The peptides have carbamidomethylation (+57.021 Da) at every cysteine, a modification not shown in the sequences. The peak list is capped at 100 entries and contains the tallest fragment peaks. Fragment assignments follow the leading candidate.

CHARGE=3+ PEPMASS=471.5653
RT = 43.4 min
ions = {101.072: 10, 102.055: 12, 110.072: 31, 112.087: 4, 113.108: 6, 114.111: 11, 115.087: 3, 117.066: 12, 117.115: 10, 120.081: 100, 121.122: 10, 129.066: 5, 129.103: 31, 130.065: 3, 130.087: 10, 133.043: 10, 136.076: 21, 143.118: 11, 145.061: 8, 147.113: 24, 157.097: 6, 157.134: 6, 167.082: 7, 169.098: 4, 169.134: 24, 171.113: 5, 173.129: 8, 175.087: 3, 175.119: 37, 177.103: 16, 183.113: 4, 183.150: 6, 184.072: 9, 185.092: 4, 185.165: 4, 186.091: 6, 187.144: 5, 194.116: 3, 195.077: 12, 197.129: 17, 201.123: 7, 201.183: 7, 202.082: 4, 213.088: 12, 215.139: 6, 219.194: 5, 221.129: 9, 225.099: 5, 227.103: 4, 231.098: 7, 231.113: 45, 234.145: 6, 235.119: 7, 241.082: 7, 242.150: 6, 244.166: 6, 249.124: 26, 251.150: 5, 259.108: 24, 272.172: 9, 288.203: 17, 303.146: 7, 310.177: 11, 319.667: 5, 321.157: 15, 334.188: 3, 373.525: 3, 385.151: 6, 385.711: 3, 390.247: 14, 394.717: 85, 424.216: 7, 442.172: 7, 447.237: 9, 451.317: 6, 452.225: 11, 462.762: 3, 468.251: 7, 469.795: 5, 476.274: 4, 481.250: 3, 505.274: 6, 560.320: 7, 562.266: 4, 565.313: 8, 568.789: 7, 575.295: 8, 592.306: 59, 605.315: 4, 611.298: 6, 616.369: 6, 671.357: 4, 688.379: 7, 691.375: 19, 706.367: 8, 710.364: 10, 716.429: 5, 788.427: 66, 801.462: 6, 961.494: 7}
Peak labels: y1 175.119, y3 390.247, y4 505.274, y5 592.306, y6 691.375, y7 788.427, y7^2 394.717, y8^2 468.251, y11^2 568.789, y7-18^2 385.711, b2-18 259.108, a1 102.055, a2 249.124, GSG-18 internal 184.072, GSG internal 202.082, imm. R-17 112.087, imm. F 120.081
Peptide matches:
  EFGSGFPVSDSKR [secure]
Modifications: none; Molecular formula: C62H93N17O21; Explained intensity: 40%; Protein: Lysine-specific demethylase 5C (KDM5C, P41229); Residues the ladder does not order: E1-F2, G3-G5, S11-K12
Apparently also in the isolation window: EETGSHSPVCLQLHYK (4+), giving y1 147.113, y2 310.177, y3 447.237, y4 560.320, y5 688.379, y6 801.462, y7 961.494

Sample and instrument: The sample was taken from Homo sapiens. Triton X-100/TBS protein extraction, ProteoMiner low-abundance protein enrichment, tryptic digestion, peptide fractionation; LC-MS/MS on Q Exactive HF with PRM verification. Recorded for this sample: material: kidney tissue; method: LC-MS/MS, Q Exactive HF. The peptides come from proteins digested with trypsin. Fragmented using HCD.